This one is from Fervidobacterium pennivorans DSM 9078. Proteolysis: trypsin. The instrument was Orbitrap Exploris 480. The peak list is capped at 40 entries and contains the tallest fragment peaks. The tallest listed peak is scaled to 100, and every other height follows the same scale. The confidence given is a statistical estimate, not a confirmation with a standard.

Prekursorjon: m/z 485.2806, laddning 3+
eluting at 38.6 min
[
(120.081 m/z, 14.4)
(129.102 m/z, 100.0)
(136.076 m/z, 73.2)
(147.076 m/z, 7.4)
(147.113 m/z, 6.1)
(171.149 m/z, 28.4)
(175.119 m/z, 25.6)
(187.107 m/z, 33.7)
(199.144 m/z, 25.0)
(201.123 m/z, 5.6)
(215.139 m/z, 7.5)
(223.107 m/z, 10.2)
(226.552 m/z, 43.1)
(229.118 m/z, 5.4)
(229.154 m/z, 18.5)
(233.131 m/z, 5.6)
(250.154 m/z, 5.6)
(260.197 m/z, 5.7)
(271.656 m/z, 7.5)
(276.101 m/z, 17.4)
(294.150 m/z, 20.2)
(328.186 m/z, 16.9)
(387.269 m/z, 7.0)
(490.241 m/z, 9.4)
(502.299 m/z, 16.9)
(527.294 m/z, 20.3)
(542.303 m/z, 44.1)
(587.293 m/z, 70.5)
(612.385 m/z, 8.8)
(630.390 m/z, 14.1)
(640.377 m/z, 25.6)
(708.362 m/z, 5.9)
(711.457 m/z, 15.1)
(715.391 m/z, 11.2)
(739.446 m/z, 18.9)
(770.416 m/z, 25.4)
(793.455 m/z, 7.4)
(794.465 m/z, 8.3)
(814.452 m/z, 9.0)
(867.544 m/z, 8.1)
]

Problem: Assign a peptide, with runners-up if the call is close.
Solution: ERQLIVKPWER
Confidence: confident, 99%
Alternatives: none close

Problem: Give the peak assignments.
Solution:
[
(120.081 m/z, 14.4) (?)
(129.102 m/z, 100.0) (?)
(136.076 m/z, 73.2) (?)
(147.076 m/z, 7.4) (?)
(147.113 m/z, 6.1) (?)
(171.149 m/z, 28.4) (?)
(175.119 m/z, 25.6) (y1)
(187.107 m/z, 33.7) (?)
(199.144 m/z, 25.0) (?)
(201.123 m/z, 5.6) (?)
(215.139 m/z, 7.5) (?)
(223.107 m/z, 10.2) (?)
(226.552 m/z, 43.1) (?)
(229.118 m/z, 5.4) (?)
(229.154 m/z, 18.5) (?)
(233.131 m/z, 5.6) (?)
(250.154 m/z, 5.6) (?)
(260.197 m/z, 5.7) (?)
(271.656 m/z, 7.5) (?)
(276.101 m/z, 17.4) (?)
(294.150 m/z, 20.2) (y4²⁺)
(328.186 m/z, 16.9) (?)
(387.269 m/z, 7.0) (?)
(490.241 m/z, 9.4) (y3)
(502.299 m/z, 16.9) (?)
(527.294 m/z, 20.3) (b4)
(542.303 m/z, 44.1) (?)
(587.293 m/z, 70.5) (y4)
(612.385 m/z, 8.8) (a5)
(630.390 m/z, 14.1) (?)
(640.377 m/z, 25.6) (b5)
(708.362 m/z, 5.9) (?)
(711.457 m/z, 15.1) (?)
(715.391 m/z, 11.2) (y5)
(739.446 m/z, 18.9) (b6)
(770.416 m/z, 25.4) (?)
(793.455 m/z, 7.4) (?)
(794.465 m/z, 8.3) (?)
(814.452 m/z, 9.0) (y6)
(867.544 m/z, 8.1) (b7)
]

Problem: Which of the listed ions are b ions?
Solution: b4, b5, b6 and b7.